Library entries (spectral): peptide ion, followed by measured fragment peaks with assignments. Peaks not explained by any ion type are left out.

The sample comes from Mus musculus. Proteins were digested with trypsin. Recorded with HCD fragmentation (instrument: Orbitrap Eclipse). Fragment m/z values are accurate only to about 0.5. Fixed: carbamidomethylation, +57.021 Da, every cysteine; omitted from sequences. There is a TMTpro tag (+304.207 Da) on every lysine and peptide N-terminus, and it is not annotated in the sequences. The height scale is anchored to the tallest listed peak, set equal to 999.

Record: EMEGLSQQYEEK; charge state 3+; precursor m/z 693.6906
434.4 (I=111) [b1]
451.4 (I=561) [y1]
452.3 (I=96) [y1 iso1]
467.5 (I=107) [b6-H2O^2+]
476.5 (I=192) [b6^2+]
565.4 (I=181) [b2]
580.5 (I=630) [y2]
581.7 (I=156) [y2 iso1]
604.5 (I=101) [b8^2+]
686.0 (I=66) [b9^2+]
691.6 (I=124) [y3-H2O]
709.8 (I=689) [y3]
751.7 (I=999) [b4]
864.6 (I=521) [b5]
865.7 (I=316) [b5 iso1]
872.6 (I=395) [y4]
951.6 (I=170) [b6]
952.4 (I=74) [b6 iso1]
983.6 (I=120) [y5-NH3]
1000.8 (I=59) [y5]
1061.7 (I=59) [b7-H2O]
1079.9 (I=84) [b7]
1080.8 (I=53) [b7 iso1]
Estimated probability: 0.99